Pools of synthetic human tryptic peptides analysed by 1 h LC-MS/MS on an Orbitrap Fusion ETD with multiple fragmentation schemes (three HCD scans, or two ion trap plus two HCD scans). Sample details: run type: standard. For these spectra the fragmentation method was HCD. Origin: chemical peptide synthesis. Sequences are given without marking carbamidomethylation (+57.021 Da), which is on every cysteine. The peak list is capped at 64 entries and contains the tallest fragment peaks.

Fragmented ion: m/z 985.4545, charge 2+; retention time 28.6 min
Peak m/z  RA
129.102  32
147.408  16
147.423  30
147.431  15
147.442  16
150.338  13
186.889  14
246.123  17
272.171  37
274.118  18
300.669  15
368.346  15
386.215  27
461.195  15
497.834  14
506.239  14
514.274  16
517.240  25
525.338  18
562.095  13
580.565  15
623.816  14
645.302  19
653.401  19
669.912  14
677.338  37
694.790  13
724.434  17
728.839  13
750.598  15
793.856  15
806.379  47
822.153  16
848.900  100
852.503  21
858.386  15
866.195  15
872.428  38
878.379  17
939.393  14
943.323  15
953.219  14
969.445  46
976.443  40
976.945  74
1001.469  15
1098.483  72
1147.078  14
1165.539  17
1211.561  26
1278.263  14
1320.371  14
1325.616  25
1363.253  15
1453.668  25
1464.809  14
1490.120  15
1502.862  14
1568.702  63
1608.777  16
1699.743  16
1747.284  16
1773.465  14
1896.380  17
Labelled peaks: 272.171: y2 +PR, 386.215: y3 +N, 514.274: y4 +Q, 677.338: y5 +Y, 806.379: y6 +E, 969.445: y7 +Y, 1098.483: y8 +E, 1211.561: y9 +I, 1325.616: y10 +N, 1453.668: y11 +Q, 1568.702: y12 +D, 848.900: y13^2 +K, 274.118: b2 +SW, 517.240: b4 +KD, 645.302: b5 +Q, 872.428: b7 +NI, 1001.469: b8 +E, 246.123: a2, 976.443: precursor-H2O^2, 976.945: precursor-NH3^2
Possible sequences: {"SWKDQNIEYEYQNPR": 0.99}
Precursor error: -1.1 ppm
Intensity explained: 52%
Bond coverage: 12 of 14
Precursor neutral mass: 1968.894 Da
Order taken from the database: S1-W2, P14-R15